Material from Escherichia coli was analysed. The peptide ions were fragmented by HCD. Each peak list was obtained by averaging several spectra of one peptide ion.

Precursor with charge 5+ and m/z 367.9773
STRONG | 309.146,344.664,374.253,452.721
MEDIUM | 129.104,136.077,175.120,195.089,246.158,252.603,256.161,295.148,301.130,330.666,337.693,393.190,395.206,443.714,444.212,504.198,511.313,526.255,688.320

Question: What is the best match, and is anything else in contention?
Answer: {"GHGHDLAPFDDYHKAR": "99%"}

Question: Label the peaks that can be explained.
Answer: Imm-Y = 136.08, y1 = 175.12, b2 = 195.09, y2 = 246.16, b5²⁺ = 252.60, y4²⁺ = 256.16, internal YH = 301.13, b6²⁺ = 309.15, y5²⁺ = 337.69, b7²⁺ = 344.66, y3 = 374.25, b8²⁺ = 393.19, y6²⁺ = 395.21, y7-H2O²⁺ = 443.71, y7-H2O²⁺ isotope = 444.21, y7²⁺ = 452.72, b5 = 504.20, y4 = 511.31, y8²⁺ = 526.26, b7 = 688.32

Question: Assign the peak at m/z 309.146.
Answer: The ion b6²⁺ gives the peak at m/z 309.146; it corresponds to the first 6 residues (GHGHDL), charge 2+.

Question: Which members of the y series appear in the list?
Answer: y1, y2, y3, y4, y5, y6, y7 and y8.

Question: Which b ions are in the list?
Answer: b2, b5, b6, b7 and b8.